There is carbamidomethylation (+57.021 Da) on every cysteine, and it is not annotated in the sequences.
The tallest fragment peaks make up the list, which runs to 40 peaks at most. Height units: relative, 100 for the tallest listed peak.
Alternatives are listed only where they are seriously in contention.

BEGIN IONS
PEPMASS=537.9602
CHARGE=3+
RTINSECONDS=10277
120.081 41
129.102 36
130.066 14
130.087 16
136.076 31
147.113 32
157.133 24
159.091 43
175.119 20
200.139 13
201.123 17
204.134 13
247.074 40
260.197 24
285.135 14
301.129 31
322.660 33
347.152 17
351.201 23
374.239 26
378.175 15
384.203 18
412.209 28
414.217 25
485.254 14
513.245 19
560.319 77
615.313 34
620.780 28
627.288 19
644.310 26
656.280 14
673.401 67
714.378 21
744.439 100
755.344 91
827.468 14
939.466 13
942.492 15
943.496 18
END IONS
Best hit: VFHENQLAIWNLK
Estimated confidence: confident
PTMs: none
Elemental formula: C76H114N20O19
Precursor mass error: +1.2 ppm
Explained intensity: 59%
Observed mass: 1610.859 Da
Order not fixed by the main ion series: V1-H3
Peak identities: y1 147.113; y2 260.197; y3 374.239; y4 560.319; y5 673.401; y6 744.439; b3 384.203; b4 513.245; b5 627.288; b6 755.344; b6++ 378.175; b8 939.466; y1-H2O 129.102; y1-NH3 130.087; internal FH 285.135; internal WN 301.129; imm. F 120.081; imm. W 159.091

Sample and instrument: Taxon: Homo sapiens. The sample: strain: LoVo. Proteolysis: trypsin. How were the ions fragmented? By HCD.